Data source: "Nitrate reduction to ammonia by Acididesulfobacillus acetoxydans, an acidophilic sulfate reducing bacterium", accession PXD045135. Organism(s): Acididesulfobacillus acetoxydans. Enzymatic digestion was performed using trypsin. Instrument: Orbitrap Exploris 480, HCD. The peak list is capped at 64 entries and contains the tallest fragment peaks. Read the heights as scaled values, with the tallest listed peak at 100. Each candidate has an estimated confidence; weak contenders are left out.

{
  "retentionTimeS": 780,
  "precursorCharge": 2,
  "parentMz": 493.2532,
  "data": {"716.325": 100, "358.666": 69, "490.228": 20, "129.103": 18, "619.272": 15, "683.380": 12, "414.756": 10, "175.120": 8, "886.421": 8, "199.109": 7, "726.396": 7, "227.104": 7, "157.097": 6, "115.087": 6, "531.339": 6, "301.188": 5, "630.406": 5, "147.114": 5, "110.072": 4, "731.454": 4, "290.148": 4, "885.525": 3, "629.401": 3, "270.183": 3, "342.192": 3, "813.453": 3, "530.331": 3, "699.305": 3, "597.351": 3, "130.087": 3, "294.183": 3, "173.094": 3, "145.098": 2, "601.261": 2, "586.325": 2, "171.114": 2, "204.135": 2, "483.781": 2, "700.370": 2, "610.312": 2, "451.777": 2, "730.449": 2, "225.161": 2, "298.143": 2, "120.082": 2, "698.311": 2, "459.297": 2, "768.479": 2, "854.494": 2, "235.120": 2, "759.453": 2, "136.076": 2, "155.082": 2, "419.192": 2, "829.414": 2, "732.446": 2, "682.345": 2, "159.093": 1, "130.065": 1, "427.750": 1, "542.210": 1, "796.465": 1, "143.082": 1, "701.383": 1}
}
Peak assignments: 175.12: y1 +R; 290.15: y2 +D; 419.19: y3 +E; 490.23: y4 +A; 619.27: y5 +E; 716.33: y6 +P; 358.67: y6(2+); 829.41: y7 +I; 157.10: b2 +VG; 270.18: b3 +I; 601.26: y5-H2O; 698.31: y6-H2O; 699.31: y6-NH3; 129.10: a2; 171.11: internal GI; 199.11: internal PE-CO; 227.10: internal PE; 298.14: internal PEA; 542.21: internal PEAED
Peptide: VGIPEAEDR (almost certain)
Molecular formula: C41H68N12O16
Calculated mass: 984.4876 Da
Intensity explained: 66%
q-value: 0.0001
Protein: ABC transporter (DEACI_2836, A0A8S0VXQ4)
Species: Acididesulfobacillus acetoxydans
Neutral mass: 984.492 Da
Probable second peptide in the scan: VGPTVAAAVAK/2 at m/z 492.30, with 147.11: y1; 459.30: y5; 530.33: y6; 629.40: y7; 730.45: y8